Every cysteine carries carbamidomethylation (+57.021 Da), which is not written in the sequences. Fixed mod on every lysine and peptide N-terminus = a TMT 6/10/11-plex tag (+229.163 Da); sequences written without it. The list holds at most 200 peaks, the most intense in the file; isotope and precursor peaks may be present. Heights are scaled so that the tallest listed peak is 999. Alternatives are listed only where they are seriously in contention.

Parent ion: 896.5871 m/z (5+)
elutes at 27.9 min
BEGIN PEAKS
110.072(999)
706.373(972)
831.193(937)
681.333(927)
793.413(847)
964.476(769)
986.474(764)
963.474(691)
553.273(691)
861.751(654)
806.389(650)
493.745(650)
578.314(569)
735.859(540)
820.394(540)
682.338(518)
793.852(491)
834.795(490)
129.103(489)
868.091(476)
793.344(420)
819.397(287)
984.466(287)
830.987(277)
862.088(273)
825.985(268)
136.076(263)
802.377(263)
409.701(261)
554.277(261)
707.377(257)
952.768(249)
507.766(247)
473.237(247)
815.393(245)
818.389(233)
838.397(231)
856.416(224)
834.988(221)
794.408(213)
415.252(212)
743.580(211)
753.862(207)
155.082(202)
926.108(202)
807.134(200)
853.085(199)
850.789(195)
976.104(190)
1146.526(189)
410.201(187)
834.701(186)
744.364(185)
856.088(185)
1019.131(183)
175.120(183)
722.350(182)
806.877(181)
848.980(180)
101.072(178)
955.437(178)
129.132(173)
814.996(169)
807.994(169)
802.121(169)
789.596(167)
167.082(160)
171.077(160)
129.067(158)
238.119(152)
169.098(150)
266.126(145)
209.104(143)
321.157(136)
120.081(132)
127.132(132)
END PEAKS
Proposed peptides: {"QGYQSTS[+79.9663]PALS[+79.9663]PTHQNSHYRPS[+79.9663]PPHT[+79.9663]SPAHQGASYR": "outside chance", "QGYQSTS[+79.9663]PALS[+79.9663]PTHQNSHYRPSPPHT[+79.9663]S[+79.9663]PAHQGASYR": "outside chance", "QGYQST[+79.9663]SPALS[+79.9663]PTHQNSHYRPS[+79.9663]PPHT[+79.9663]SPAHQGASYR": "outside chance"}
Positional isomers that this scan does not fully resolve.
What each peak is, assuming the first: 175.120 y1, 553.273 y5, 681.333 y6, 818.389 y7, 409.701 y7^2+, 986.474 y9, 493.745 y9^2+, 793.344 y14^2+, 415.252 b2, 578.314 b3, 706.373 b4, 793.413 b5, 321.157 y2-NH3, 744.364 y14-H3PO4^2+, 963.474 b7-H3PO4, 129.067 GA internal, 169.098 PA internal, 209.104 AH internal, 266.126 HQ internal, 101.072 imm Q, 110.072 imm H, 136.076 imm Y, 127.132 tag reporter, 129.132 tag reporter, 410.201 y7^2+ iso1, 554.277 y5 iso1, 682.338 y6 iso1, 707.377 b4 iso1, 793.852 y14^2+ iso1, 964.476 b7-H3PO4 iso1

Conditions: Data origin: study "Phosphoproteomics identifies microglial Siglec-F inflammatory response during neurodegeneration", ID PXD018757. The sample material stems from Mus musculus. The sample: method: TMT labelled, phosphopeptide enrichment, LC-MS/MS. The peptides come from proteins digested with trypsin. Note that fragmentation was by HCD.